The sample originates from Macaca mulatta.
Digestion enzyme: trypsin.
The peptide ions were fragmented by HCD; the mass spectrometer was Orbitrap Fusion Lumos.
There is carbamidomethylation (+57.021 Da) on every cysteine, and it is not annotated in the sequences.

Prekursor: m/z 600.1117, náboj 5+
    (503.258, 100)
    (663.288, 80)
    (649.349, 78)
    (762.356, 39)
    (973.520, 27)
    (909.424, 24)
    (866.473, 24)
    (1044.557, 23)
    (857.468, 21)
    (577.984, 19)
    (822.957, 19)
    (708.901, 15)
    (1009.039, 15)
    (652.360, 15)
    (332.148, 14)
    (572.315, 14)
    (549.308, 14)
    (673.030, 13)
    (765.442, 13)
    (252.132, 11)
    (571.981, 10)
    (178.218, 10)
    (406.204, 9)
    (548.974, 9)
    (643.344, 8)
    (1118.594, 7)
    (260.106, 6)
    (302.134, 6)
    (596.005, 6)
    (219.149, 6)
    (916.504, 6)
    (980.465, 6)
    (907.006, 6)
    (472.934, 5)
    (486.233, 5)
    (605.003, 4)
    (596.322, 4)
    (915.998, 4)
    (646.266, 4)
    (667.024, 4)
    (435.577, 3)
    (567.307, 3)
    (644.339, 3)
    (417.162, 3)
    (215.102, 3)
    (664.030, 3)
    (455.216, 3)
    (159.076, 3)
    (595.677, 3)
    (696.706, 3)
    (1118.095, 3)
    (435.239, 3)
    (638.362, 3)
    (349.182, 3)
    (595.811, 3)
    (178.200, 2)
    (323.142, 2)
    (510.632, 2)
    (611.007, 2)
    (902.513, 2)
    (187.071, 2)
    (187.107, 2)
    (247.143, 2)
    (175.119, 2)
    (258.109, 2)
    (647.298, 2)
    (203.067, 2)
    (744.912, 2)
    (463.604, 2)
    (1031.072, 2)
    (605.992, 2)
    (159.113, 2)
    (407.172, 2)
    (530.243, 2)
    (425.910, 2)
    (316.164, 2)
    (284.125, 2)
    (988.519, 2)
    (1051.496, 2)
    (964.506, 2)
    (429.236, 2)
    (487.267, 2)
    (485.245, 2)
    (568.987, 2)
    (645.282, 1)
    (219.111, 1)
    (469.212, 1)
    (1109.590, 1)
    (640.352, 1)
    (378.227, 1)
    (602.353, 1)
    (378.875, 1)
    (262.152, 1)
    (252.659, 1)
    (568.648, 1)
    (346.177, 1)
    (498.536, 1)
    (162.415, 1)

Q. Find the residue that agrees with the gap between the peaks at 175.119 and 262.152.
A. The difference is 87.033, which corresponds to serine (S), residue mass 87.032.

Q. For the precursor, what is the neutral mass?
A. That works out to 2995.522 Da: (m/z − 1.00728) × 5.

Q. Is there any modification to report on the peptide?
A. None.

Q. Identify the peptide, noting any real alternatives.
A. RLEKEVGSPHGIILDSVDAAFVCPGSSR
Match confidence: 0.99
Not ruled out: nothing close

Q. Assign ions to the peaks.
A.
175.119 y1
262.152 y2
349.182 y3
406.204 y4
503.258 y5
252.132 y5(2+)
663.288 y6
332.148 y6(2+)
762.356 y7
909.424 y8
455.216 y8(2+)
980.465 y9
1051.496 y10
378.227 b6(2+)
567.307 b10(2+)
595.811 b11(2+)
652.360 b12(2+)
435.239 b12(3+)
708.901 b13(2+)
472.934 b13(3+)
765.442 b14(2+)
510.632 b14(3+)
822.957 b15(2+)
548.974 b15(3+)
866.473 b16(2+)
577.984 b16(3+)
611.007 b17(3+)
973.520 b18(2+)
649.349 b18(3+)
1009.039 b19(2+)
673.030 b19(3+)
1044.557 b20(2+)
696.706 b20(3+)
1118.095 b21(2+)
485.245 y5-H2O
486.233 y5-NH3
645.282 y6-H2O
646.266 y6-NH3
323.142 y6-H2O(2+)
638.362 b5-H2O
857.468 b16-H2O(2+)
907.006 b17-H2O(2+)
159.076 internal DA-CO
159.113 internal SV-CO
187.071 internal DA
187.107 internal SV
203.067 internal DS
215.102 internal VD
219.111 internal AF
219.149 internal FV-CO
247.143 internal FV
258.109 internal DAA
260.106 internal VC
284.125 internal DSV-H2O
302.134 internal DSV
407.172 internal FVC
417.162 internal DSVD
429.236 internal ILDS
435.577 b12(3+) iso1
549.308 b15(3+) iso1
1118.594 b21(2+) iso1

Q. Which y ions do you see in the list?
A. y1, y2, y3, y4, y5, y6, y7, y8, y9 and y10.